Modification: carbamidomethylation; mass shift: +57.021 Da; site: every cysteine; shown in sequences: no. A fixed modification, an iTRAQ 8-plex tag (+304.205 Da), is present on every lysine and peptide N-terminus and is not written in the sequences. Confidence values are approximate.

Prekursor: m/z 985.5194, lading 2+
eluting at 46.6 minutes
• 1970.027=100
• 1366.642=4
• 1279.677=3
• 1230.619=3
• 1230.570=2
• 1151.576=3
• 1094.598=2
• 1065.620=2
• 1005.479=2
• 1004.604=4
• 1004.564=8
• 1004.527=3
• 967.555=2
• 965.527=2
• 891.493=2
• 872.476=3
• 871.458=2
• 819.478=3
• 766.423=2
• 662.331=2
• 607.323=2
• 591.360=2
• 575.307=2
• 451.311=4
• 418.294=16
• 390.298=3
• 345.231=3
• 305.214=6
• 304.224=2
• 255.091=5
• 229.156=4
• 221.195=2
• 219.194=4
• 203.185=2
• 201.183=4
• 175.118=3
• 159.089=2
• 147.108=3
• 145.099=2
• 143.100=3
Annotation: 175.118 y1, 345.231 y3, 575.307 y5, 1151.576 y10, 1366.642 y12, 418.294 b1, 819.478 b4, 1065.620 b6, 390.298 a1, 1970.027 precursor, 159.089 Imm-W, 305.214 whole tag
Ranked matches:
  IWSQFVNESTEGLR (confident)
Modifications: only the fixed ones
Molecular formula: C81[13C]7H136N23[15N]O27
Theoretical neutral mass: 1969.0212 Da
Error: +1.5 ppm
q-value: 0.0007
Order taken from the database: S3-Q4, F5-V6, N7-S9, T10-E11, G12-L13

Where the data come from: This sample is of Arachis hypogaea origin. Experimental condition: run type: fraction series; material: shell; extract: high-pH reversed-phase peptide fraction; itraq channels: mixed treatment conditions. Protein digestion was performed with trypsin. Instrument for these spectra: TripleTOF 5600.